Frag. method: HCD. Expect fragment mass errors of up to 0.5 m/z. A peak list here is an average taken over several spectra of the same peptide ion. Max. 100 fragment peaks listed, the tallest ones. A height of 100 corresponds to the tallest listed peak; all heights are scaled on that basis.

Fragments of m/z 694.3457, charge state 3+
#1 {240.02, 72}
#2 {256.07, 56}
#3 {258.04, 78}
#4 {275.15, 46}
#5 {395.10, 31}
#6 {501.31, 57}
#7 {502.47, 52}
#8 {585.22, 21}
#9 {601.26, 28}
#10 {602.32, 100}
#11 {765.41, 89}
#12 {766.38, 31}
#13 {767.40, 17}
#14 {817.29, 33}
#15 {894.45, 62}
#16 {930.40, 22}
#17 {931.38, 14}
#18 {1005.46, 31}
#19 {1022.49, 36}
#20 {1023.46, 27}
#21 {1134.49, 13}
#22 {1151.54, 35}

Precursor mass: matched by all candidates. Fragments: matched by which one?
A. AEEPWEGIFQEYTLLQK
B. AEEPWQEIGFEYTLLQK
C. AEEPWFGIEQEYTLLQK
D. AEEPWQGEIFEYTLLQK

AEEPWFGIEQEYTLLQK, labeled C. The b and y ions that match come to 8 for A, 6 for B, 10 for C and 6 for D.

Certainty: firm
Ion assignments:
ion	m/z
y5	602.32
y6	765.41
y7	894.45
y4	501.31
y2	275.15
y8	1022.49
y9	1151.54
b7	817.29
y16²⁺	1005.46
y6 iso1	766.38
y8 iso1	1023.46
b8	930.40
a5 or b10-H2O²⁺	585.22
b8 iso1	931.38
y9-NH3	1134.49